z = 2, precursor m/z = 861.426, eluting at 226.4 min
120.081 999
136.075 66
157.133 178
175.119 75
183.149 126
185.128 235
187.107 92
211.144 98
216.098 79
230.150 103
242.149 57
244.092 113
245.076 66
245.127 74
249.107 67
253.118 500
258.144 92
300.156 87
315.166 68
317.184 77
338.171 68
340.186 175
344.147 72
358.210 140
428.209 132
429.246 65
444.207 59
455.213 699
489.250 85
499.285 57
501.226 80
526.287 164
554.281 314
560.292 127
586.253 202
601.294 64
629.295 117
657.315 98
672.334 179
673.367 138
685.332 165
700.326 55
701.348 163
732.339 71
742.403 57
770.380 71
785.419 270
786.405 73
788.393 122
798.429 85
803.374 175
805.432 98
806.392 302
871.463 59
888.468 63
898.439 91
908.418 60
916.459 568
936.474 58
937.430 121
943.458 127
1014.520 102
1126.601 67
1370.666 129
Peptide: AIDQPFLMPIEDVFS
Match confidence: very high, 99%
Mods: none
Elemental formula: C80H120N16O24S
Theoretical neutral mass: 1720.8382 Da
Share of listed intensity explained: 64%
Neutral mass: 1720.837 Da
Termini: one end was not made by the enzyme
Residues whose order the peaks leave open: A1-I2, P5-F6, P9-I10, E11-D12, F14-S15
Ions assigned:
ion	m/z
imm F	120.081
a2	157.133
int. PI-CO	183.149
b2	185.128
int. PI	211.144
int. DQ-CO	216.098
int. DQ	244.092
int. ED	245.076
int. PF	245.127
y2	253.118
b3	300.156
int. PIE	340.186
int. EDV	344.147
int. PFL	358.210
b4	428.209
int. PIED	455.213
int. PFLM	489.250
int. PIEDV	554.281
b6	672.334
int. PIEDVF	701.348
b7	785.419
y7	806.392
a8	888.468
b8	916.459
y8	937.430
b10	1126.601
b12	1370.666

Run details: Experimental condition: organism: Synechococcus; treatment: cyanophage infection. Protein digestion was performed with trypsin. Which instrument and fragmentation? Q Exactive and HCD.